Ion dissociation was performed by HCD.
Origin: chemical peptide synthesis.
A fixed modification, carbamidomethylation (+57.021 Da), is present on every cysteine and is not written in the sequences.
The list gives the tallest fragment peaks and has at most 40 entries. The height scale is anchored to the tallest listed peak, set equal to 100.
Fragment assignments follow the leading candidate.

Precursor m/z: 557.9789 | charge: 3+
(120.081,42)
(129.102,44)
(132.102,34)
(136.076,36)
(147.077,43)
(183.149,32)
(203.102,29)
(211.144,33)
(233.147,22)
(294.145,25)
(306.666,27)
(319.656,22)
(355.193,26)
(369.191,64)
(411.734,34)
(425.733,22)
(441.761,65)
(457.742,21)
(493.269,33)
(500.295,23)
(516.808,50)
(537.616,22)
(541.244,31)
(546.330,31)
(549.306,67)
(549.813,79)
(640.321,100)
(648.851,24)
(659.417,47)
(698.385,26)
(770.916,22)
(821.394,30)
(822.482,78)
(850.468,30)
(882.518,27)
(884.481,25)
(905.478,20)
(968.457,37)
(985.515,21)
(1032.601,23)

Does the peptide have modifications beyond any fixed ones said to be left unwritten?
No.

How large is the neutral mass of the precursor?
1670.915 Da, where the mass equals 3 times (m/z − 1.00728).

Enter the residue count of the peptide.
It contains 14 residues.

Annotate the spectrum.
| m/z | ion |
|---|---|
| 640.321 | b5 |
| 822.482 | y7 |
| 369.191 | b6++ |
| 516.808 | y9++ |
| 659.417 | y6 |
| 120.081 | imm. F |
| 136.076 | imm. Y |
| 411.734 | y7++ |
| 132.102 | y1 |
| 211.144 | internal-PL |
| 183.149 | internal-PL-CO |
| 541.244 | b4 |
| 546.330 | y5 |
| 850.468 | b7 |
| 1032.601 | y9 |
| 770.916 | b13++ |
| 425.733 | b7++ |
| 233.147 | y2 |

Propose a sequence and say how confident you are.
FQHQVPLYLKGQTL
How sure: 99%
Other contenders: none

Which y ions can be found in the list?
y1, y2, y5, y6, y7 and y9.